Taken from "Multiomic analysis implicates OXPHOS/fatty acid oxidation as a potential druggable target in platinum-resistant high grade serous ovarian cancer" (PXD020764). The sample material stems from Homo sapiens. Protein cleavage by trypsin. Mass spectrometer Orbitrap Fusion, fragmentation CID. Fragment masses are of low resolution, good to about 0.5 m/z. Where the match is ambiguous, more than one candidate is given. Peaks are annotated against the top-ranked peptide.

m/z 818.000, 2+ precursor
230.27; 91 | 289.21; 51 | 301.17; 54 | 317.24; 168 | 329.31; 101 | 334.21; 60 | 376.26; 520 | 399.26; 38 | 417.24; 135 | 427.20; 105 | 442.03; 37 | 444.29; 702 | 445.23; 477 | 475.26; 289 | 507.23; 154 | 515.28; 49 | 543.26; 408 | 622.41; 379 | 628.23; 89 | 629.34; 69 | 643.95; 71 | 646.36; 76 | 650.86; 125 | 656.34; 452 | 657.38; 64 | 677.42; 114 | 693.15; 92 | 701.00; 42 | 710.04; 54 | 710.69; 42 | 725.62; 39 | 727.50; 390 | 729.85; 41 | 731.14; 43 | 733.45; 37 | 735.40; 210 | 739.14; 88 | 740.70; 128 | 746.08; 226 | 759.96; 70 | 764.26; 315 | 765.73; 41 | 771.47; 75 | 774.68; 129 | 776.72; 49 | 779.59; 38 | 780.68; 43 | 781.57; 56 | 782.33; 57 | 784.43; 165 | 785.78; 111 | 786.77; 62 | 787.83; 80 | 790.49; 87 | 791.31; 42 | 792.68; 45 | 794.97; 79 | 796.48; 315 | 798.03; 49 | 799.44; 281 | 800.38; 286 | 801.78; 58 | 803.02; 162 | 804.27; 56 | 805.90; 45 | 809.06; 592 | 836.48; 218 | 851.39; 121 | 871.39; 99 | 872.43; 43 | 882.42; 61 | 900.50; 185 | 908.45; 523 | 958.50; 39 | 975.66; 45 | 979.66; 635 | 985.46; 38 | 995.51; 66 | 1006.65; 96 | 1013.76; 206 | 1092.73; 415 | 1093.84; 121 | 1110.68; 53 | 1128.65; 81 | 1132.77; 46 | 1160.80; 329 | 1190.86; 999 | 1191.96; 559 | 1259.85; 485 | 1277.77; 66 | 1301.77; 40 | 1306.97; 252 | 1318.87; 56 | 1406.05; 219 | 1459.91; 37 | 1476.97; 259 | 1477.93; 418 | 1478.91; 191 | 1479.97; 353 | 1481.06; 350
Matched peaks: [(376.26, "y1"), (475.26, "y2"), (622.41, "y3"), (735.40, "y4"), (836.48, "y5"), (1006.65, "y6"), (1190.86, "y8"), (1318.87, "y9"), (317.24, "b1"), (629.34, "b4"), (799.44, "b5"), (900.50, "b6"), (1259.85, "b9"), (1301.77, "y9-NH3"), (650.86, "y9-H2O^2+"), (427.20, "b2-H2O"), (781.57, "b5-H2O"), (782.33, "b5-NH3"), (882.42, "b6-H2O"), (995.51, "b7-H2O"), (289.21, "a1"), (417.24, "a2"), (771.47, "a5"), (809.06, "prec-H2O^2+"), (1191.96, "y8 isotope")]
Interpretation: (tmt)-SQPSK(ac)TLFVK(tmt)
Confidence: 0.99
PTMs: a TMT 6/10/11-plex tag on the N-terminus, acetylation on K5 and a TMT 6/10/11-plex tag on K10; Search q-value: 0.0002; Protein: Nucleolin (NCL, P19338); Protein positions: 568-577; Taxon: Homo sapiens; Residues the ladder does not order: P3-S4